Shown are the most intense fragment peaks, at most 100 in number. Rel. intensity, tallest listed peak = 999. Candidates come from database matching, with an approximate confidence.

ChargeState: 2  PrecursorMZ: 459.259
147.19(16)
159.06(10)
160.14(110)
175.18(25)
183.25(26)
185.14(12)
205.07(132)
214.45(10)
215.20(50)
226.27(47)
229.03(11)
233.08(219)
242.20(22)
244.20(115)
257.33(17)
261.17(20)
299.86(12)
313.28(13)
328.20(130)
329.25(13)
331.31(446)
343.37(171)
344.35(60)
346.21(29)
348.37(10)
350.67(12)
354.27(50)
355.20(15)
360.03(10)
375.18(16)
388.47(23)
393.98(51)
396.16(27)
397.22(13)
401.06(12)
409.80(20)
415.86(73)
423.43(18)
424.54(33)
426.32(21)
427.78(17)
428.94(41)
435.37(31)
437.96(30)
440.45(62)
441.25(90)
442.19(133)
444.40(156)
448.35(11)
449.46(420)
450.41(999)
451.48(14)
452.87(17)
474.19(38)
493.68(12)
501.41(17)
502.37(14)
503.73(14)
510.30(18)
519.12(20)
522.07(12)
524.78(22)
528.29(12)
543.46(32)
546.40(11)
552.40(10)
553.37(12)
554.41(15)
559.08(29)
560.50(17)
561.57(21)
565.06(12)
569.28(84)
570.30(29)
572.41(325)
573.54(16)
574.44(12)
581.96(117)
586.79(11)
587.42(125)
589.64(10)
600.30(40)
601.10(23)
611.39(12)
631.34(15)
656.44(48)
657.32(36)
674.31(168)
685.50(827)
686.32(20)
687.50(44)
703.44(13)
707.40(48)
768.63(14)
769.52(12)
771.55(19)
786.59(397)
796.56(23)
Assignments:
  244.20 y2 +PK
  331.31 y3 +S
  444.40 y4 +L
  572.41 y5 +Q
  685.50 y6 +I
  343.37 y6++
  786.59 y7 +T
  233.08 b2 +MT
  346.21 b3 +I
  474.19 b4 +Q
  587.42 b5 +L
  674.31 b6 +S
  226.27 y2-H2O
  426.32 y4-H2O
  215.20 b2-H2O
  328.20 b3-H2O
  569.28 b5-H2O
  656.44 b6-H2O
  205.07 a2
  450.41 prec-H2O++
  573.54 y5 isotope
  686.32 y6 isotope
First choice: MTIQLSPK
Reliability: secure
Molecular formula: C40H72N10O12S
Protein match: Translation initiation factor IF-3 (infC, Q8AAP1)
Organism: Bacteroides thetaiotaomicron
Neutral mass: 916.503 Da
Residues the ladder does not order: P7-K8

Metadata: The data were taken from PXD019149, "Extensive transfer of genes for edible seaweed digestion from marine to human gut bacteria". Sample species: Bacteroides thetaiotaomicron. Conditions of this sample: strain: 3731. Digested with trypsin. Tandem mass spectra were obtained on LTQ Orbitrap Classic by means of CID fragmentation. Fragment tolerance: 0.5 m/z.